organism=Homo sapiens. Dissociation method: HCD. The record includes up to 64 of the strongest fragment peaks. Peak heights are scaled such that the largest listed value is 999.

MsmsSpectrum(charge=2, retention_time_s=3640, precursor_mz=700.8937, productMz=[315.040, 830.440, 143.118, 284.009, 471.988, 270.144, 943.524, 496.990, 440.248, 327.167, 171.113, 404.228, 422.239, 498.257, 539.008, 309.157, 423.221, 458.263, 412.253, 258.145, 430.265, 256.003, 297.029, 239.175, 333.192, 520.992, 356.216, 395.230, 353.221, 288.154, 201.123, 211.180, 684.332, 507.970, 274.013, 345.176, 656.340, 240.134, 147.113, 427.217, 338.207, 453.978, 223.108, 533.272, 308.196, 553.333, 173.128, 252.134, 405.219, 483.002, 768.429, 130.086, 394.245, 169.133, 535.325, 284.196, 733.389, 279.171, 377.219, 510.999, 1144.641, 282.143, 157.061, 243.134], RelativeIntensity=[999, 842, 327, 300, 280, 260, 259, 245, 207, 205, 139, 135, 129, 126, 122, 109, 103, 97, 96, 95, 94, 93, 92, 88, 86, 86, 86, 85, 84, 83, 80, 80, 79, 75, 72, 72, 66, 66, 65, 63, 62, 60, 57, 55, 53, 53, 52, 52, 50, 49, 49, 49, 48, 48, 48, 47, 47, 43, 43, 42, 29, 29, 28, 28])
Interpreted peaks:
- y1, 147.113
- y2, 333.192
- y3, 404.228
- y4, 533.272
- y6, 733.389
- y7, 830.440
- y8, 943.524
- b2, 171.113
- b3, 258.145
- b4, 345.176
- b5, 458.263
- y1-NH3, 130.086
- b3-H2O, 240.134
- b4-H2O, 327.167
- b5-H2O, 440.248
- b6-H2O, 553.333
- a2, 143.118
- a5, 430.265
- internal-ISS-H2O, 270.144
- internal-ISS, 288.154
- internal-PSLE, 427.217
- internal-PSLEA, 498.257
- internal-PSLEAW, 684.332
Peptide: GISSLLPSLEAWK 99%
Chemical formula: C65H105N15O19; Error: +1.2 ppm; Backbone bonds with an ion: 10 of 12; Source protein: D-3-phosphoglycerate dehydrogenase (PHGDH, O43175); Protein positions: 510-522; Protein's organism: Homo sapiens; Residues the ladder does not order: G1-I2, S8-L9